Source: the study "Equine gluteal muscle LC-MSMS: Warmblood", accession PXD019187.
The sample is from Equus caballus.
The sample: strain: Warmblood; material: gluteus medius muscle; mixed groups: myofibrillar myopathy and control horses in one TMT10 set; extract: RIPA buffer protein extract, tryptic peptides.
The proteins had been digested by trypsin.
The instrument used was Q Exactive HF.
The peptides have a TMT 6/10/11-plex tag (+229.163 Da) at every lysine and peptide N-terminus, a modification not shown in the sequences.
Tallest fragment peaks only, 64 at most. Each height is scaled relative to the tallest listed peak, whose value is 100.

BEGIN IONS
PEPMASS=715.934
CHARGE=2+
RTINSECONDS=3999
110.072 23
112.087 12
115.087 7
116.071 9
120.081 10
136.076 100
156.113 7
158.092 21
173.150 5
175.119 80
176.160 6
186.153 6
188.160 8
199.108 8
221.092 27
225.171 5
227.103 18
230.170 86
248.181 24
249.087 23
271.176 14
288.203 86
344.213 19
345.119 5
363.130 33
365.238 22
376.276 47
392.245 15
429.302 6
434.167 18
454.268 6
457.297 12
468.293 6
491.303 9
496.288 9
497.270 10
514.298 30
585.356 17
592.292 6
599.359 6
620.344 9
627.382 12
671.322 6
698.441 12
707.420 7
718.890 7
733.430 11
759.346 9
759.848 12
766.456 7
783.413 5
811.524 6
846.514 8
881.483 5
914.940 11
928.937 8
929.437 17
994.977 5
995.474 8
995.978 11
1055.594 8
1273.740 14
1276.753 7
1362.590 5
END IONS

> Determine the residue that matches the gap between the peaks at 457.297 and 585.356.
The spacing comes out at 128.059. That corresponds to glutamine (Q), residue mass 128.059.

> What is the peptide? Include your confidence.
NLQLLEDK
Reliability: firm, 99%

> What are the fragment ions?
230.170: cleaved tag; 344.213: b1; 376.276: y1; 429.302: a2; 457.297: b2; 491.303: y2; 585.356: b3; 620.344: y3; 698.441: b4; 707.420: prec-NH3++; 733.430: y4; 811.524: b5; 846.514: y5; 1055.594: b7

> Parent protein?
glutathione transferase (A0A5F5PNV1), residues 143 to 150 (shared; other genes: 2).